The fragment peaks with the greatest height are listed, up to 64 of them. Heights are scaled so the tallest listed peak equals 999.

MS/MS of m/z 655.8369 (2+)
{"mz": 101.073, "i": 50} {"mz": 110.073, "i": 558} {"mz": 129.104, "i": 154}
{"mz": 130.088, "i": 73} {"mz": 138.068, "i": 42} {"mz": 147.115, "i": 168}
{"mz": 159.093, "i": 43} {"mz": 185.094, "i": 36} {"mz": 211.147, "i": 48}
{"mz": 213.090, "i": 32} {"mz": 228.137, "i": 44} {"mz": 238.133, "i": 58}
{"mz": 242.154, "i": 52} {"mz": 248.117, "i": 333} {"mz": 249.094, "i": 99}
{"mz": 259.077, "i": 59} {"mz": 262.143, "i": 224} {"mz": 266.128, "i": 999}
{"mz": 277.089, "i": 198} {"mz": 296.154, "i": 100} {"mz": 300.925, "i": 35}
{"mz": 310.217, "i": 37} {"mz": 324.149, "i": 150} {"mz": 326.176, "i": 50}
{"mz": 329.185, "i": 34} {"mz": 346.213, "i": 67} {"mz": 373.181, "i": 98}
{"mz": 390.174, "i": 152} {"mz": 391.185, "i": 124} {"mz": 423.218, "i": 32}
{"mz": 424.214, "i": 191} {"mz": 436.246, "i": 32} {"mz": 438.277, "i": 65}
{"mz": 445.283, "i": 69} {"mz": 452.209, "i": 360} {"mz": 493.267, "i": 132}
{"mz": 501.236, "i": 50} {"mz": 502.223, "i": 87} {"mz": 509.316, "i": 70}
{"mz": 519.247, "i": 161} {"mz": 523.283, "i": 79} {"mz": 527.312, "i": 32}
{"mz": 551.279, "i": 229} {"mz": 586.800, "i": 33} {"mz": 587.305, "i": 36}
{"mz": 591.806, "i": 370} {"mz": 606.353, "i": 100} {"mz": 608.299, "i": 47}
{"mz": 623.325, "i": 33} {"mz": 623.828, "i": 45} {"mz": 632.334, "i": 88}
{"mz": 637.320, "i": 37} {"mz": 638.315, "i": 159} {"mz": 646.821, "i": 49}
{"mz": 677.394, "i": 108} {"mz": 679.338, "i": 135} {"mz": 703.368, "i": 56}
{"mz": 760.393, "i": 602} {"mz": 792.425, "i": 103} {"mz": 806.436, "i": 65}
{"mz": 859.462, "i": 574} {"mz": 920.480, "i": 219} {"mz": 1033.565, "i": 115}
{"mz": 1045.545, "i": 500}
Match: GAHWVGAIQEDK
Probability: 99%
Lower-ranked matches: none
Modified residues: none | Elemental formula: C58H87N17O18 | Calculated monoisotopic mass: 1309.6415 Da | Error: +13.5 ppm | Share of listed intensity explained: 77% | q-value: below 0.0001 | Order taken from the database: G1-A2
Peak assignments:
a2: 101.073
Imm-H: 110.073
y1-H2O: 129.104
y1-NH3: 130.088
y1: 147.115
Imm-W: 159.093
int. VGA: 228.137
a3: 238.133
int. IQ: 242.154
b3-H2O: 248.117
y2: 262.143
b3: 266.128
int. HW-CO: 296.154
int. HW: 324.149
y3-H2O: 373.181
y3: 391.185
int. HWV: 423.218
a4: 424.214
b4: 452.209
y4-H2O: 501.236
y4-NH3: 502.223
y4: 519.247
a5: 523.283
b5: 551.279
y10²⁺: 591.806
b6: 608.299
y5: 632.334
b7: 679.338
y6: 703.368
y7: 760.393
b8: 792.425
y8: 859.462
b9: 920.480
y9: 1045.545
Looks chimeric with: M[+15.9949]ELNEALGSTTK [z=2] - b2 277.089, b3 390.174, y4 436.246, y5 493.267, y6 606.353, y7 677.394, y8 806.436, y10 1033.565

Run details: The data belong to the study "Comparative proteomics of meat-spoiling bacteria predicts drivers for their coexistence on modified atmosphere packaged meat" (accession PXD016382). The sample: material: bacterial cells; medium: meat simulation medium; time: exponential growth phase. The sample was digested using trypsin. The instrument in this experiment was Q Exactive HF-X; ions were fragmented by HCD.